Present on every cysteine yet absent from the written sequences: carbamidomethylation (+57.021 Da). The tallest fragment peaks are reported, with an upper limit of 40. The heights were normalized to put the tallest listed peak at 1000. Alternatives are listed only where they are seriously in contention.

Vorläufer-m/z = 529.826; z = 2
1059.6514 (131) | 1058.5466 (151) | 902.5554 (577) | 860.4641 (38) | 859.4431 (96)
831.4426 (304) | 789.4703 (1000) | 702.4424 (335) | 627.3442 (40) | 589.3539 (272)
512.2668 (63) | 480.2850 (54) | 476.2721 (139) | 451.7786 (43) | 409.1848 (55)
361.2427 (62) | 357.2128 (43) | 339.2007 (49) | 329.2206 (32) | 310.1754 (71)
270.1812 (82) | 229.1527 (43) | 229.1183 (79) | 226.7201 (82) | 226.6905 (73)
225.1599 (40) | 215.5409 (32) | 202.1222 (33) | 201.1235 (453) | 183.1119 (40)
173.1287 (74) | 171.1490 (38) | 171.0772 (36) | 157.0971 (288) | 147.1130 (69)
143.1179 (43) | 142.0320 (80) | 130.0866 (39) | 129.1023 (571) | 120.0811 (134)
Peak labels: 129.1023 is a2; 130.0866 is y1-NH3; 147.1130 is y1; 157.0971 is b2; 173.1287 is int(LS-CO); 183.1119 is int(LS-H2O); 201.1235 is int(LS); 229.1183 is int(ID); 270.1812 is b3; 329.2206 is a4; 339.2007 is b4-H2O; 357.2128 is b4; 361.2427 is y3; 451.7786 is y8++; 476.2721 is y4; 589.3539 is y5; 702.4424 is y6; 789.4703 is y7; 902.5554 is y8
Leading candidate: GVLSLIDTLK - 0.99
Modifications: none
Backbone bonds with an ion: 7 of 9
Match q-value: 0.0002
Protein's organism: Homo sapiens
Neutral mass: 1057.637 Da
Order taken from the database: G1-V2, T8-L9

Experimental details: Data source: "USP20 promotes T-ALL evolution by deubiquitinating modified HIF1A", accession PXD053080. Species sampled: Homo sapiens. Experimental condition: material: cell lysate immunoprecipitate; genotype: USP20-Flag overexpression; treatment: anti-Flag (USP20-Flag) pull-down. Proteolysis: trypsin. Spectra from Orbitrap Exploris 480. The software merged each recognised isotope cluster into one peak at charge 1.